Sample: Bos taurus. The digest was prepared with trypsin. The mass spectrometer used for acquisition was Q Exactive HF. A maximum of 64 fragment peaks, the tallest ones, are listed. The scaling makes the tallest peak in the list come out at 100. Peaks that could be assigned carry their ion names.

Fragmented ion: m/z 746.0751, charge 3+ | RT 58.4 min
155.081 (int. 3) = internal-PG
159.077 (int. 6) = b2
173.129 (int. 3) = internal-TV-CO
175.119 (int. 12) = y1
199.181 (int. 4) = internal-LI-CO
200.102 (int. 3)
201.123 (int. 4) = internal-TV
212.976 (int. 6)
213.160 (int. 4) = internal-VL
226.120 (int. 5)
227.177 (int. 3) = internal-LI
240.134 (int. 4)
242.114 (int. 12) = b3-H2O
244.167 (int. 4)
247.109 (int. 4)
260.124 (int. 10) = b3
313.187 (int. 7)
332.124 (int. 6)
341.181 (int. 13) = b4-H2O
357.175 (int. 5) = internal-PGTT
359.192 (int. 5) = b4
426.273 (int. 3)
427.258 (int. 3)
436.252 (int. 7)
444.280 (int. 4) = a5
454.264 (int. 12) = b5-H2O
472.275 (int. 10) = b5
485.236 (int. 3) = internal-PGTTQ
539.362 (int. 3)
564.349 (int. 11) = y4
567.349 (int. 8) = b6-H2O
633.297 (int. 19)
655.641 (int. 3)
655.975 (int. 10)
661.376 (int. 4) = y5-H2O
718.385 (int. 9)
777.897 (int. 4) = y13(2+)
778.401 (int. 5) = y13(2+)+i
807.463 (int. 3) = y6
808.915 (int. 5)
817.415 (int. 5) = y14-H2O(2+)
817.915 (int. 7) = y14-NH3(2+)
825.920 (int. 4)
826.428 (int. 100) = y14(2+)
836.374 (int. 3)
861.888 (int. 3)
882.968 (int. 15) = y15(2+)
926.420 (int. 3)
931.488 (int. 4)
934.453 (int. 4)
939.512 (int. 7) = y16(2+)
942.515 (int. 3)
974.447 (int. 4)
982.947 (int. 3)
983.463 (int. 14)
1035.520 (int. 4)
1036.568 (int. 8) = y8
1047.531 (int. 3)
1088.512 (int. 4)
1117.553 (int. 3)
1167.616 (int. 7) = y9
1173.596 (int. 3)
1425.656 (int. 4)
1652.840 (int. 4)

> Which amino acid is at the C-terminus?
Residue: arginine (R).

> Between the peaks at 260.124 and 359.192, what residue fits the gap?
Difference 99.068, in line with valine (V) (residue mass 99.068).

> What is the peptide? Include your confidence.
TGTVLIPGTTQMTQKDILYR, probability 99%

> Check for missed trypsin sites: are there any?
1 skipped, after K15.

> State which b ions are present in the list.
b2, b3, b4 and b5.